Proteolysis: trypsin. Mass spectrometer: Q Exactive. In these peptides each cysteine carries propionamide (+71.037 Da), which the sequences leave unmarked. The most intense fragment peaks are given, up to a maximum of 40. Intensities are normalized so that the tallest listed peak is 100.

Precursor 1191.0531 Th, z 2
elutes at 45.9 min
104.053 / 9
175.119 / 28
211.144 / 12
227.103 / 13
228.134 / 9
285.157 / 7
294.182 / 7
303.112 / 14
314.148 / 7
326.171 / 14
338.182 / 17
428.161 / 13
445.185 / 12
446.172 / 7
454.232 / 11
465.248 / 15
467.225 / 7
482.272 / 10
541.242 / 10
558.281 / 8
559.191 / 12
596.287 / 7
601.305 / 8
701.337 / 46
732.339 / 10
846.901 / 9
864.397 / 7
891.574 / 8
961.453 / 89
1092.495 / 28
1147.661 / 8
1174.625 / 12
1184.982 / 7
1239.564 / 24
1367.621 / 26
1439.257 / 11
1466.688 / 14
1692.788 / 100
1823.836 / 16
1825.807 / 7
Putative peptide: AAINGMMPEVQFMPYPHEYR (confidence 99%)
Formula: C107H157N27O29S3
Precursor error: +4.8 ppm
Explained intensity: 75%
Bonds covered: 12 of 19
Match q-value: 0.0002
Observed mass: 2380.092 Da
Residues the ladder does not order: A1-M6, P8-E9, P16-H17
Labelled peaks: immonium M (104.053), y1 (175.119), internal PE (227.103), internal IN (228.134), internal ING (285.157), internal NGM (303.112), internal PEV (326.171), y2 (338.182), internal PEVQ (454.232), y3 (467.225), b6-NH3 (541.242), y5 (701.337), internal PEVQFM (732.339), y13^2+ (846.901), y6 (864.397), y7 (961.453), y8 (1092.495), y9 (1239.564), y10 (1367.621), y11 (1466.688), y13 (1692.788), y14 (1823.836)